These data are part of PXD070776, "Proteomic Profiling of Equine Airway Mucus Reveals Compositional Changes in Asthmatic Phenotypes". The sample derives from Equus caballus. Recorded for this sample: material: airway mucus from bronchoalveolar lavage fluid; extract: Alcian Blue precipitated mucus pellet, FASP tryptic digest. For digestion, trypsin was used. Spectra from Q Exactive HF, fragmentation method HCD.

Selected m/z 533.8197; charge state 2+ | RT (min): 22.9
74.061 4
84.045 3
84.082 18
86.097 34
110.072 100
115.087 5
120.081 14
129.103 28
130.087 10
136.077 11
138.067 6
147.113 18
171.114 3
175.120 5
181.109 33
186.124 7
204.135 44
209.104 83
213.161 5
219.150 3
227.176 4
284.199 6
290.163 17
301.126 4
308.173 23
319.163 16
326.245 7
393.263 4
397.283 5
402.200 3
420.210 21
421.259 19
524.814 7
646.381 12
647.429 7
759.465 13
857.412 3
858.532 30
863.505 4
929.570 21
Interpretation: HAVILLTDGK - 99%
Modifications: none | Monoisotopic mass: 1065.6182 Da | Explained intensity: 92% | Backbone bonds with an ion: 8 of 9 | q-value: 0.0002 | Protein match: Complement C2 (C2, A0A3Q2IDE0) | Order not fixed by the main ion series: none
Explained peaks:
* 110.072 = H immonium
* 209.104 = b2
* 204.135 = y2
* 86.097 = L/I immonium
* 181.109 = a2
* 858.532 = y8
* 129.103 = y1-18
* 308.173 = b3
* 929.570 = y9
* 420.210 = y4
* 421.259 = b4
* 84.082 = K-17 immonium
* 147.113 = y1
* 290.163 = b3-18
* 319.163 = y3
* 759.465 = y7
* 646.381 = y6
* 130.087 = y1-17
* 647.429 = b6
* 524.814 = precursor-18^2+
* 186.124 = y2-18
* 326.245 = VIL internal
* 284.199 = AVI internal
* 397.283 = AVIL internal
* 213.161 = VI internal
* 74.061 = T immonium
* 863.505 = b8
* 227.176 = IL internal
* 393.263 = a4
* 402.200 = y4-18
* 171.114 = AV internal